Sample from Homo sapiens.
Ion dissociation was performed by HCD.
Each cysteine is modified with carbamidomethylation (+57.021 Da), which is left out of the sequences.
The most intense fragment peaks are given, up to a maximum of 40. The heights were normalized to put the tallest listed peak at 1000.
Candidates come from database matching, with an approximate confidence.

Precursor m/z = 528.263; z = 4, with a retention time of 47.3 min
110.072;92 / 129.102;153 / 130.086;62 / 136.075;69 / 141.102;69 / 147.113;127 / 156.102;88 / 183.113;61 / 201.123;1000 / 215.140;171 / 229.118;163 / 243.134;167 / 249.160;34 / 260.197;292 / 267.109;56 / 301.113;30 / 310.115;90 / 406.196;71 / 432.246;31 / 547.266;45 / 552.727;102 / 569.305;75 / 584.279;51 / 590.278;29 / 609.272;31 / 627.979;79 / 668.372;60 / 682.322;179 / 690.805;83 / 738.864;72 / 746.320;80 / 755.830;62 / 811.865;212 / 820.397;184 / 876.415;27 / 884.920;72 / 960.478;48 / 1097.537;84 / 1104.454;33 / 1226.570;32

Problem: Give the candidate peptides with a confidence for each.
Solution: DILEYIHEHEYVHGDIK (firm)

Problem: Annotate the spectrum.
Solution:
imm(H): 110.072
y1-H2O: 129.102
y1-NH3: 130.086
imm(Y): 136.075
y1: 147.113
a2: 201.123
int LE-CO: 215.140
b2: 229.118
int LE: 243.134
y2: 260.197
int HE: 267.109
int HGD: 310.115
int LEY: 406.196
y4: 432.246
y13+++: 547.266
y5: 569.305
y14+++: 590.278
y15+++: 627.979
y6: 668.372
y11++: 682.322
y12++: 738.864
y13++: 820.397
y14++: 884.920
y8: 960.478
y9: 1097.537
y10: 1226.570